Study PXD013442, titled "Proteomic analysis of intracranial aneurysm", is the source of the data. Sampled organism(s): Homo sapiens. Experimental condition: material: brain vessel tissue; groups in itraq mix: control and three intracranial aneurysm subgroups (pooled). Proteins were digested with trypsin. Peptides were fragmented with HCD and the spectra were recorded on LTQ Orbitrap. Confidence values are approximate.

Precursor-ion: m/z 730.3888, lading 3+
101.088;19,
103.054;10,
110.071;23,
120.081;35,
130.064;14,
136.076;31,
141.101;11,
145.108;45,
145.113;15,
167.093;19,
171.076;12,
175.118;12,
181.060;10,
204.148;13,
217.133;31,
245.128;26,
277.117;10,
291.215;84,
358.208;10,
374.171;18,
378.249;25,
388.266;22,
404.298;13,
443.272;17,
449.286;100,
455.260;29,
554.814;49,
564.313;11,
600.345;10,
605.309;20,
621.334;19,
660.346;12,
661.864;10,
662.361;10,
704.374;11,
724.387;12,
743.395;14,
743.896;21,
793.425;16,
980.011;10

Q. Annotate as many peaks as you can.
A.
  291.215 y1 +K(itraq4)
  378.249 y2 +S
  449.286 y3 +A
  564.313 y4 +D
  621.334 y5 +G
  554.814 y8(2+) +K(itraq4)SQ
  661.864 y10(2+) +VD
  743.395 y11(2+) +Y
  605.309 b4
  704.374 b5 +V
  204.148 a1
  724.387 precursor-H2O(3+)
  217.133 internal-PF-CO
  245.128 internal-PF
  277.117 internal-FE
  374.171 internal-PFE
  120.081 imm. F
  136.076 imm. Y
  662.361 y10(2+)+i
  743.896 y11(2+)+i

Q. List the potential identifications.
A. (itraq4)-SPFEVYVDK(itraq4)SQGDASK(itraq4) (prob. 0.99)

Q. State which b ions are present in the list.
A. b4 and b5.

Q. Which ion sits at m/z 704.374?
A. The peak at m/z 704.374 is the ion b5, which here means the first 5 residues (SPFEV), charge 1+.

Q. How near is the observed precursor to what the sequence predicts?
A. The error is +3.1 ppm relative to the theoretical m/z of 730.3865.